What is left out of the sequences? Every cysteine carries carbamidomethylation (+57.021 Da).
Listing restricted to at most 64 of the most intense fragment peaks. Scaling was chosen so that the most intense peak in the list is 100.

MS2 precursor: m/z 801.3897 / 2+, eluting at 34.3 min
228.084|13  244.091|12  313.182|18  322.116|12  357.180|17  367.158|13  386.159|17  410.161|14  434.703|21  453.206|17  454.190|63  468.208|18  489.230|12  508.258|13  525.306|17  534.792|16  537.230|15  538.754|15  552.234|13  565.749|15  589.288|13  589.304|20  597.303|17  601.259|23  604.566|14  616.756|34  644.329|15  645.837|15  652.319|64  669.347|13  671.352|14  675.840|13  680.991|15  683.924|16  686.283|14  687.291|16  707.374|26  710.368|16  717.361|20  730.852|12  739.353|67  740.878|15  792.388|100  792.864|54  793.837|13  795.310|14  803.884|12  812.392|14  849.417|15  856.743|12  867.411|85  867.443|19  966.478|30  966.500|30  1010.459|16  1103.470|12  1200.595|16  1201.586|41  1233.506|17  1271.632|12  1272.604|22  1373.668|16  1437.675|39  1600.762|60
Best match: QTTASFVQSGAYWR
Match confidence: 0.99
Competing matches: n/a
PTMs: none
Calculated monoisotopic mass: 1600.7634 Da
Precursor mass error: +0.9 ppm
Bonds covered: 5 of 13
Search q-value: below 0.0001
Protein: Autotransporter protein (CCNA_00290, A0A0H3C5K7)
Organism: Caulobacter vibrioides
Precursor neutral mass: 1600.765 Da
Order not shown by the fragments: Q1-S5, G10-R14
Fragment matches: 489.230 (b5), 652.319 (y5), 717.361 (b7-H2O), 739.353 (y6), 792.388 (p-H2O^2), 867.411 (y7), 966.478 (y8)

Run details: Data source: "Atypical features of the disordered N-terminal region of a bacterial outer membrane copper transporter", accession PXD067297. Sample origin: Caulobacter vibrioides NA1000. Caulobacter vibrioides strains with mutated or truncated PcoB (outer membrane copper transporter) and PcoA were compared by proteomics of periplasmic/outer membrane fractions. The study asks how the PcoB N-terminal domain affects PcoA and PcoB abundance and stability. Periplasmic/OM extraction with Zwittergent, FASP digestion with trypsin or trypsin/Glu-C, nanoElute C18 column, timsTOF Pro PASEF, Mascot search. Experimental condition: strain: NA1000; medium: PYE. Proteins were cut into peptides with trypsin. Run on timsTOF Pro.